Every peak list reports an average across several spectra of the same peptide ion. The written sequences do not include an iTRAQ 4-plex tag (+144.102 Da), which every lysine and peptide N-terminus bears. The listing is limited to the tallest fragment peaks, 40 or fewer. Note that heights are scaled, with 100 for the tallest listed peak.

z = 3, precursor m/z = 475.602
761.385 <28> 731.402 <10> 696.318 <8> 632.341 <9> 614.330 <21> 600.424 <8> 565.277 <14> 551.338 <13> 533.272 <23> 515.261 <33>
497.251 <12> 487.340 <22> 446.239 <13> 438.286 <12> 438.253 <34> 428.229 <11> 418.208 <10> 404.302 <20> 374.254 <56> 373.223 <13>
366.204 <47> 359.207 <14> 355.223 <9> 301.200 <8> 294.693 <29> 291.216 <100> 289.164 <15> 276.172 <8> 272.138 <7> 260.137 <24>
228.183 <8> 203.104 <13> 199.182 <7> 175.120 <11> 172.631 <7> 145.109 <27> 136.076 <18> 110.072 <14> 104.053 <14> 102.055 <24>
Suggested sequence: DVSSVELLM(ox)K
ID confidence: confident
Intensity explained: 62%
Order taken from the database: none
Peak labels: {"immonium E": 102.06, "immonium M": 104.05, "intact tag": 145.11, "b1": 260.14, "y3++": 276.17, "y1": 291.22, "b2": 359.21, "y2-CH4SO": 374.25, "b3-H2O": 428.23, "y2": 438.25, "b3": 446.24, "y3-CH4SO": 487.34, "b4-H2O": 515.26, "b4": 533.27, "y3": 551.34, "y4-CH4SO": 600.42, "b5-H2O": 614.33, "b5": 632.34, "b6": 761.39}

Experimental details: Derived from Plasmodium falciparum. Fragmentation | HCD.